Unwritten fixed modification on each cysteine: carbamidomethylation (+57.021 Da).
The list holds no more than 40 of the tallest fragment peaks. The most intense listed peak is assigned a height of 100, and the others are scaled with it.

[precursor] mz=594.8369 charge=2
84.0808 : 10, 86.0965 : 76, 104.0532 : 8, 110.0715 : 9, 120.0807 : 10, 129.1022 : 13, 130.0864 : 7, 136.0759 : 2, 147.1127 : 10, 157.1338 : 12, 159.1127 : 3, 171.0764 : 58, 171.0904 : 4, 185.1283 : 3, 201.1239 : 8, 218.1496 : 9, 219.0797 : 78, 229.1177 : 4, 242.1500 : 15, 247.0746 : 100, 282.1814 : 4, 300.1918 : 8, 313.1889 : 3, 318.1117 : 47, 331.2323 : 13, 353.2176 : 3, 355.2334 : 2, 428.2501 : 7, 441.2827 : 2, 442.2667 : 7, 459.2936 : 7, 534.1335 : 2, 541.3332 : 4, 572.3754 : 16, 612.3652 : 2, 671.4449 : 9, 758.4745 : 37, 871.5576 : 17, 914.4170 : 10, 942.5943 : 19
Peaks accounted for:
247.0746 → b2
219.0797 → a2
86.0965 → immonium L/I
318.1117 → b3
758.4745 → y7
942.5943 → y9
871.5576 → y8
572.3754 → y5
242.1500 → int(IQ)
129.1022 → y1-H2O
331.2323 → y3
157.1338 → int(AL-CO)
84.0808 → immonium K-NH3
147.1127 → y1
671.4449 → y6
218.1496 → y2
300.1918 → int(LSV)
104.0532 → immonium M
201.1239 → y2-NH3
459.2936 → y4
442.2667 → y4-NH3
428.2501 → int(SVIQ)
130.0864 → y1-NH3
282.1814 → int(LSV-H2O)
185.1283 → int(AL)
313.1889 → int(QLA)
441.2827 → y4-H2O
355.2334 → int(IQL)
Rank 1: DMALSVIQLAK 99%
Modified residues: none
Elemental formula: C52H93N13O16S
Calculated mass: 1187.6584 Da
Error: +0.7 ppm
Explained intensity: 83%
Bonds covered: 9 of 10
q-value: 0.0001
Protein match: Adenosine deaminase (HP_0267, O25046)
Protein's organism: Helicobacter pylori
Observed mass: 1187.659 Da
Residues the ladder does not order: D1-M2

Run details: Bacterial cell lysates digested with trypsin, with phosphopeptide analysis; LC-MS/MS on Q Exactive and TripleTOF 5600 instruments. Sample conditions: organism: Helicobacter pylori. Peptides were produced with trypsin as the protease.